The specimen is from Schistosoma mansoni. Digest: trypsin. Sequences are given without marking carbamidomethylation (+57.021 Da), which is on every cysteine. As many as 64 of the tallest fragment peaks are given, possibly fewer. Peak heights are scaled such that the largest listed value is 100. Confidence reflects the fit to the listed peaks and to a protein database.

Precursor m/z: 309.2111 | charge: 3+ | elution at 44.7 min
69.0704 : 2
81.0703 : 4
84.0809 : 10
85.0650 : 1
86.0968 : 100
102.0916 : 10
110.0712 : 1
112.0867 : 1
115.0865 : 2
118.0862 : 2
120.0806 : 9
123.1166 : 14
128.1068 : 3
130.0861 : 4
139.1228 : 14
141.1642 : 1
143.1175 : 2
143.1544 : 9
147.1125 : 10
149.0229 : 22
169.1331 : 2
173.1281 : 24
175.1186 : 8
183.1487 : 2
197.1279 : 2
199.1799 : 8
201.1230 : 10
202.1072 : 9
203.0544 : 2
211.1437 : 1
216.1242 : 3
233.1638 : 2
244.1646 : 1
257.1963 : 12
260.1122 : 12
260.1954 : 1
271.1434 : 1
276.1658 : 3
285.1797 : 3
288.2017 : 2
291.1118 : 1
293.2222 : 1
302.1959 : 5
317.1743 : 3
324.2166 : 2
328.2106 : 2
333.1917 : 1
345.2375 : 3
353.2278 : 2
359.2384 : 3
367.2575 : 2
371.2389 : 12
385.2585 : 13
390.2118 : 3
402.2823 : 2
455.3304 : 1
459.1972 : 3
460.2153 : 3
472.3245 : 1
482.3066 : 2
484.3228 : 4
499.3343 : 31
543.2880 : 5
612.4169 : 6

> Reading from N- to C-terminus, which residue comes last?
Lysine, K.

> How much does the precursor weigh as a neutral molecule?
Computed: 924.611 Da. Method: (m/z − 1.00728) × 3.

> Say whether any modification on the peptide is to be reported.
No reportable modification.

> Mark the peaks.
mz,ion
84.0809,imm. K-NH3
86.0968,imm. L/I
112.0867,imm. R-NH3
130.0861,y1-NH3
147.1125,y1
169.1331,PV-CO internal
173.1281,a2
183.1487,IP-CO internal
197.1279,PV internal
201.1230,b2
211.1437,IP internal
353.2278,PVR internal
385.2585,y3-NH3
402.2823,y3
482.3066,y4-NH3
499.3343,y4
612.4169,y5

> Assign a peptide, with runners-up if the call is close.
LSIIPVRK
Reliability: 98%
Also possible: -

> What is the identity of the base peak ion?
m/z 86.0968: imm. L/I, the immonium ion of leucine or isoleucine.

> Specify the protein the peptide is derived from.
Small ribosomal subunit protein uS5 (G4VH46), residues 141 to 148.

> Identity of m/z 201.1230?
m/z 201.1230: b2, the first 2 residues (LS), charge 1+.

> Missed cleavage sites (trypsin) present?
It contains 1, located after R7.